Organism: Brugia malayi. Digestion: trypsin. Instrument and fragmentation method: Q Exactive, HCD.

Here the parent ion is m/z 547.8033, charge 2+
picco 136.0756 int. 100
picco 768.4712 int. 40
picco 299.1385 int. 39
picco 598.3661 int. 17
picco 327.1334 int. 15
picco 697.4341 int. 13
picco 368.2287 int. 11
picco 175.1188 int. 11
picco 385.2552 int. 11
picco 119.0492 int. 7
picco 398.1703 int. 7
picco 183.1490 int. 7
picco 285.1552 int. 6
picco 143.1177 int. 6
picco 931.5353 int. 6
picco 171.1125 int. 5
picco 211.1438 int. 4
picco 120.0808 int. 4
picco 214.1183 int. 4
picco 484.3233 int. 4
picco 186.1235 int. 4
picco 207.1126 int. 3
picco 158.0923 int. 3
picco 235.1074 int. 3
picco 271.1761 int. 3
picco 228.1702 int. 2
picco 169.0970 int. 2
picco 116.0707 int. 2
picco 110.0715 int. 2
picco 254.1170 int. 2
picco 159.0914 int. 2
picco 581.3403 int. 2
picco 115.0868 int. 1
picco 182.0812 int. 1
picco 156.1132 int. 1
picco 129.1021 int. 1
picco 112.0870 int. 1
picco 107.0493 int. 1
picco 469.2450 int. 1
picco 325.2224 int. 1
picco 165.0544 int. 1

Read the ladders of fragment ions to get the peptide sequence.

Precursor record: m/z 547.8033 | charge 2+ | neutral mass 1093.592 Da.

y series, reading in from the C-terminus, initial value water plus a proton (19.018):
y1 175.1188: +156.1010 = R
y3 385.2552: +210.1364 = a mass that would fit L/I + P
y4 484.3233: +99.0681 = V
y5 598.3661: +114.0428 = N
y6 697.4341: +99.0680 = V
y7 768.4712: +71.0371 = A
y8 931.5353: +163.0641 = Y
Last y -> MH+ (whole peptide): 163.06 = Y

b series, N-terminal end first, starting from the mass of a proton (1.007):
b2 327.1334: +326.1261 = a gap consistent with Y + Y
b3 398.1703: +71.0369 = A

From these steps alone: YYAVNV<gap 210.1364>R.

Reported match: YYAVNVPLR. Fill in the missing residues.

- PL: calculated 210.137, observed 210.1364
Calculated mass 1093.592 Da; observed 1093.592 Da.

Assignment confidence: near certain, 99%
Explained peaks: 112.0870 is imm. R-17, 136.0756 is imm. Y, 143.1177 is AV-28 internal, 158.0923 is y1-17, 171.1125 is AV internal, 175.1188 is y1, 183.1490 is PL-28 internal, 186.1235 is VN-28 internal, 207.1126 is YA-28 internal, 211.1438 is PL internal, 214.1183 is VN internal, 235.1074 is YA internal, 271.1761 is y2-17, 285.1552 is AVN internal, 299.1385 is a2, 327.1334 is b2, 368.2287 is y3-17, 385.2552 is y3, 398.1703 is b3, 484.3233 is y4, 581.3403 is y5-17, 598.3661 is y5, 697.4341 is y6, 768.4712 is y7, 931.5353 is y8